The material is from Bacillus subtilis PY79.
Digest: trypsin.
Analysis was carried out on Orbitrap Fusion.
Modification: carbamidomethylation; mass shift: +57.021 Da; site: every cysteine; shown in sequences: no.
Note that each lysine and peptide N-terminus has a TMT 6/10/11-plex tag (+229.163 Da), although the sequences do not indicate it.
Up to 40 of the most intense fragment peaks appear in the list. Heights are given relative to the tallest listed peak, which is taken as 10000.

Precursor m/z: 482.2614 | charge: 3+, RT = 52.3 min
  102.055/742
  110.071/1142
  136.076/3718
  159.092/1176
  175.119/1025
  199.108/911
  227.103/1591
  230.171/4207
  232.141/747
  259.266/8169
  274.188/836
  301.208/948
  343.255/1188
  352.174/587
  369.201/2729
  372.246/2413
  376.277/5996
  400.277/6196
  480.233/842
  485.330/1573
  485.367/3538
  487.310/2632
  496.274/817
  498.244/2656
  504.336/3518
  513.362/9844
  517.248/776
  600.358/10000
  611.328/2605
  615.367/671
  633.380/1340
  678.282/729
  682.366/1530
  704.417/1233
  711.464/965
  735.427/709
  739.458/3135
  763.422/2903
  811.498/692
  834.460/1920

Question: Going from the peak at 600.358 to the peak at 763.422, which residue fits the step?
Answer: That is a gap of 163.064, so it matches tyrosine (Y) (residue mass 163.063).

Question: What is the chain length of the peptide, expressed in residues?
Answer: It has 11 residues.

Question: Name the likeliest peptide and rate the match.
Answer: AAIDYAIEHGR
Reliability: 99%

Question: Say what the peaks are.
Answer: 600.358 = b4, 230.171 = tag ion, 136.076 = Imm-Y, 763.422 = b5, 369.201 = y3, 498.244 = y4, 611.328 = y5, 372.246 = b2, 834.460 = b6, 485.330 = b3, 682.366 = y6, 110.071 = Imm-H, 175.119 = y1, 301.208 = b1, 480.233 = y4-H2O, 232.141 = y2, 102.055 = Imm-E, 735.427 = a5, 352.174 = y3-NH3
Apparently also in the isolation window: LGIPEAEQK [z=3] - 376.277 = y1, 400.277 = b2, 504.336 = y2, 513.362 = b3, 633.380 = y3, 704.417 = y4, 739.458 = b5